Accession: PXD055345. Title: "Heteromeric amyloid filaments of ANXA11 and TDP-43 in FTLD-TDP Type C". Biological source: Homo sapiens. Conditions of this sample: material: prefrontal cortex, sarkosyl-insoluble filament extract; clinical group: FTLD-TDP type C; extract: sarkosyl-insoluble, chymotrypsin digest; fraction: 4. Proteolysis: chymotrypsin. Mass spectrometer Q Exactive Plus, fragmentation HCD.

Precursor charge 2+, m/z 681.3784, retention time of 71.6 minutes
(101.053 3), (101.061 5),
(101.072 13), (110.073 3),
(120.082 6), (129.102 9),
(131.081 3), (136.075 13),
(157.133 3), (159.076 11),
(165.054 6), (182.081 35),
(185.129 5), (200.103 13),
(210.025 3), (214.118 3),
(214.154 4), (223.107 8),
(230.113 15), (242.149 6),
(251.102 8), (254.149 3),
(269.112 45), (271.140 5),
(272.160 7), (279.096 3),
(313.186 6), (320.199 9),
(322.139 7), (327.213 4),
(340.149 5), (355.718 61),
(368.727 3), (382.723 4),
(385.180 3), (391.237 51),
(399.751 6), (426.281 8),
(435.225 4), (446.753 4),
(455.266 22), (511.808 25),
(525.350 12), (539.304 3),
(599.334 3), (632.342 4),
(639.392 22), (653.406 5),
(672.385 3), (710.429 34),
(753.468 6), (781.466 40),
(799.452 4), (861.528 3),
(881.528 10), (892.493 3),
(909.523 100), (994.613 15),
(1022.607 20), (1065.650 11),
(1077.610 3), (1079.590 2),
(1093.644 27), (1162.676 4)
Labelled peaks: 182.08 = y1 +Y; 269.11 = y2 +S; 340.15 = y3 +A; 327.21 = b3 +RAV; 426.28 = b4 +V; 525.35 = b5 +V; 639.39 = b6 +N; 320.20 = b6++; 710.43 = b7 +A; 355.72 = b7++; 781.47 = b8 +A; 391.24 = b8++; 909.52 = b9 +Q; 455.27 = b9++; 1022.61 = b10 +L; 511.81 = b10++; 1093.64 = b11 +A; 251.10 = y2-H2O; 322.14 = y3-H2O; 435.23 = y4-H2O; 382.72 = b8-NH3++; 892.49 = b9-NH3; 446.75 = b9-NH3++; 1162.68 = b12-H2O; 753.47 = a8; 881.53 = a9; 994.61 = a10; 1065.65 = a11; 131.08 = int. AS-CO; 157.13 = int. LA-CO; 159.08 = int. AS; 185.13 = int. LA; 200.10 = int. AQ; 214.12 = int. VN; 214.15 = int. QL-CO; 242.15 = int. QL; 254.15 = int. LAS-H2O; 271.14 = int. AAQ; 272.16 = int. LAS; 313.19 = int. VVN; 385.18 = int. NAAQ; 136.08 = imm(Y)
ID: RAVVVNAAQLASY
Conf.: firm, 99%
Other possibilities: none
Theoretical neutral mass: 1360.7463 Da
Error: -3.0 ppm
Share of listed intensity explained: 86%
Bonds covered: 10 of 12
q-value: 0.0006
Organism: Homo sapiens
Precursor neutral mass: 1360.742 Da
Stretches of unproven order: R1-V3